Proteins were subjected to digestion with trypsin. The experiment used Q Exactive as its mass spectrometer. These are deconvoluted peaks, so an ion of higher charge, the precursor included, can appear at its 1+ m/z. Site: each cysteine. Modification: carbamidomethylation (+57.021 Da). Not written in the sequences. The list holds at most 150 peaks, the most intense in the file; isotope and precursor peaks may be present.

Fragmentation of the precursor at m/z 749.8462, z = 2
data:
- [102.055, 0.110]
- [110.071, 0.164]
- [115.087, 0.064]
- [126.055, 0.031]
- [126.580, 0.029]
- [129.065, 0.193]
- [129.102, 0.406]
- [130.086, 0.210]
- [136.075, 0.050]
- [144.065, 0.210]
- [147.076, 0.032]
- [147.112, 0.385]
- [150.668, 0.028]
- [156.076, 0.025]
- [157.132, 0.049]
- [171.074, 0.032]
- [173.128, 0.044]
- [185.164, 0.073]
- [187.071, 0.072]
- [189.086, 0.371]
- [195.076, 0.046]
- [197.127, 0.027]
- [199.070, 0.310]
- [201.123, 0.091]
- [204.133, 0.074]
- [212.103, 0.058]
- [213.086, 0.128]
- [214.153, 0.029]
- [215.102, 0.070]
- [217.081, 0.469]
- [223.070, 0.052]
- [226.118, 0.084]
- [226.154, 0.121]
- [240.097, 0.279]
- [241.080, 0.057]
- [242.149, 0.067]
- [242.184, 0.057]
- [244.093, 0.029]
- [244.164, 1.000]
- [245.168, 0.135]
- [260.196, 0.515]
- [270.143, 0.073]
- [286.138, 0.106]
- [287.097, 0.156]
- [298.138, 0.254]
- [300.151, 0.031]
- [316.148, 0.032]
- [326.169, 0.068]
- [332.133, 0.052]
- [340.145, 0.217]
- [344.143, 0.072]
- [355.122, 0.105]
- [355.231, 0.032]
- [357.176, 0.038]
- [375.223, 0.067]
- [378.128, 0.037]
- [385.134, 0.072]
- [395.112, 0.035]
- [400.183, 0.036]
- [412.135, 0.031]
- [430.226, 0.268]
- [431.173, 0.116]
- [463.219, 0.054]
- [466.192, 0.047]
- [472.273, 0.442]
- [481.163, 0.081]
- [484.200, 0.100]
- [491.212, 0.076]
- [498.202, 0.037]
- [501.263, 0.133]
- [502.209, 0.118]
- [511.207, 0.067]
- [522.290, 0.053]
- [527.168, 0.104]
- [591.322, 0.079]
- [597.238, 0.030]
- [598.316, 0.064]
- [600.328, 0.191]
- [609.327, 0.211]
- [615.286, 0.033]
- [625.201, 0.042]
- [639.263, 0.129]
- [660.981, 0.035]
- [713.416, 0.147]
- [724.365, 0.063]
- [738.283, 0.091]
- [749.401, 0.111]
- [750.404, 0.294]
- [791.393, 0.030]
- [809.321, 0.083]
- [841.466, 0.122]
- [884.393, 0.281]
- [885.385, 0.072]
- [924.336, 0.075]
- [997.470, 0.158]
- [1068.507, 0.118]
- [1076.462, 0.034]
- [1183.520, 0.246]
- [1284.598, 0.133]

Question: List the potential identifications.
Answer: DTVDAICDHPDIK (secure)

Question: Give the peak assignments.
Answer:
mz,ion
110.07,H immonium
129.10,y1-H2O
130.09,y1-NH3
147.11,y1
189.09,a2
199.07,b2-H2O
217.08,b2
242.18,y2-H2O
260.20,y2
286.14,int. VDA
298.14,b3-H2O
300.15,int. DAI
316.15,b3
326.17,int. PDI
375.22,y3
431.17,b4
472.27,y4
484.20,b5-H2O
502.21,b5
591.32,y5-H2O
609.33,y5
615.29,b6
724.37,y6
884.39,y7
997.47,y8
1068.51,y9
1183.52,y10

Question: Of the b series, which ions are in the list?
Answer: b2, b3, b4, b5 and b6.

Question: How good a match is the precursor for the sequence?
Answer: The computed m/z is 749.8458; the error is therefore +0.6 ppm.

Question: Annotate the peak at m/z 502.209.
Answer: m/z 502.209 is labelled b5, which refers to the first 5 residues (DTVDA), charge 1+.

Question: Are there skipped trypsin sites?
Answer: The peptide contains none.